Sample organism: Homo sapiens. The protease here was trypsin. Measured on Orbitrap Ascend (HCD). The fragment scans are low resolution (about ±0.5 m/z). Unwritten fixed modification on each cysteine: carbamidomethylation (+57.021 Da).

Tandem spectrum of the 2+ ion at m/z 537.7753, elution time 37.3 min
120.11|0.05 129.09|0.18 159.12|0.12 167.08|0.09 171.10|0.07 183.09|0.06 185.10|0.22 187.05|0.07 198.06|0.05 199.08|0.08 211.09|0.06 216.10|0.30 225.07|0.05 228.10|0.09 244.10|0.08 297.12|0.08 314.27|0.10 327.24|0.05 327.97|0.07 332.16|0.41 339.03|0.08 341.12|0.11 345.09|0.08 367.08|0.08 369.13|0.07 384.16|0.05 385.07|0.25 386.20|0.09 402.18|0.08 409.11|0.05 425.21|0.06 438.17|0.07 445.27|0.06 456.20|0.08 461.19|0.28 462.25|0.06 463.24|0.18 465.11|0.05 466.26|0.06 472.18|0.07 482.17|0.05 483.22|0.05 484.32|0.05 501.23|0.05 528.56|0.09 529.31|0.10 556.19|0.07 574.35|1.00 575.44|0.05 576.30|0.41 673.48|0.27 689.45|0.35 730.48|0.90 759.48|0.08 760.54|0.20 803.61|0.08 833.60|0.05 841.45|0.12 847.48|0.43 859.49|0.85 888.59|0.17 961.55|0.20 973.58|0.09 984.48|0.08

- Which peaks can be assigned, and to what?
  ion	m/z
y(1) +R[Label:13C(6)15N(4)]	185.10
y(2) +F	332.16
y(3) +E	461.19
y(4) +I	574.35
y(5) +V	673.48
y(6) +G	730.48
y(7) +E	859.49
y(8) +N	973.58
b(2) +TN	216.10
b(3) +E	345.09
b(4) +G	402.18
b(5) +V	501.23
y(1)-H2O	167.08
y(2)-H2O	314.27
y(7)-H2O	841.45
b(2)-H2O	198.06
b(2)-NH3	199.08
b(3)-H2O	327.24
b(4)-H2O	384.16
b(4)-NH3	385.07
precursor-H2O++	528.56
imm F	120.11
b(4)-NH3 13C	386.20
y(3) 13C	462.25
y(4) 13C	575.44

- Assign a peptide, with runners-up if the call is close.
  TNEGVIEFR[Label:13C(6)15N(4)] - confident

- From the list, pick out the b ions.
  b2, b3, b4 and b5.

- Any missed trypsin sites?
  None.